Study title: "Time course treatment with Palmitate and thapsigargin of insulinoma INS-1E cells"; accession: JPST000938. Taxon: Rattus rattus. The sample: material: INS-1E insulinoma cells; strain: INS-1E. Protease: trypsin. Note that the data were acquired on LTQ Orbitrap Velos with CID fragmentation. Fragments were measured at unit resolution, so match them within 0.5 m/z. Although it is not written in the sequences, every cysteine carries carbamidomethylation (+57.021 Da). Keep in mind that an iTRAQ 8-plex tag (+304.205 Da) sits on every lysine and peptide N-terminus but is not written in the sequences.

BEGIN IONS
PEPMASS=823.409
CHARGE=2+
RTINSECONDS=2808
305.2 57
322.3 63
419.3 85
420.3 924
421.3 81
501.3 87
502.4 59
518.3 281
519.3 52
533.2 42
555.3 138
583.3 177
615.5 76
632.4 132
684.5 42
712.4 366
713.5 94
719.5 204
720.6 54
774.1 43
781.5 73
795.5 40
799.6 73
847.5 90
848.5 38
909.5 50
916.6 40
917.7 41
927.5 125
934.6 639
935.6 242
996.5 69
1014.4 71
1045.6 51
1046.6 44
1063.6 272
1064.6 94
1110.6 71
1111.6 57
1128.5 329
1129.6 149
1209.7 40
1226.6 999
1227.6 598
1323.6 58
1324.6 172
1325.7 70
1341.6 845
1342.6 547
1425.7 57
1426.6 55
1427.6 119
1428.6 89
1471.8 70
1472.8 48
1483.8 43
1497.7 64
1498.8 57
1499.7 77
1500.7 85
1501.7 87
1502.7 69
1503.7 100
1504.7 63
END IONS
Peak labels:
  1226.6 y10
  420.3 b1
  934.6 y8
  1227.6 y10 isotope
  712.4 b3
  1128.5 b7
  518.3 y4
  1063.6 y9
  935.6 y8 isotope
  719.5 y6
  583.3 b2
  1324.6 b9
  1129.6 b7 isotope
  555.3 a2
  632.4 y5
  927.5 b5
  1064.6 y9 isotope
  713.5 b3 isotope
  847.5 y7
  501.3 y4-NH3
  421.3 y3
  781.5 b4-H2O
  1110.6 b7-H2O
  1014.4 b6
  1471.8 b10
  1325.7 b9 isotope
  996.5 b6-H2O
  322.3 y2
  305.2 y2-NH3
  720.6 y6 isotope
  519.3 y4 isotope
  1045.6 y9-H2O
  909.5 b5-H2O
  1472.8 b10 isotope
  684.5 a3
  916.6 y8-H2O
  1209.7 y10-NH3
  848.5 y7 isotope
Plausible peptides: {"DYESQSNPVFR": "99%"}
Theoretical neutral mass: 1644.8051 Da | Share of listed intensity explained: 71% | Cleavages seen: 10 of 10 | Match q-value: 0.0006 | Precursor neutral mass: 1644.803 Da | Order taken from the database: none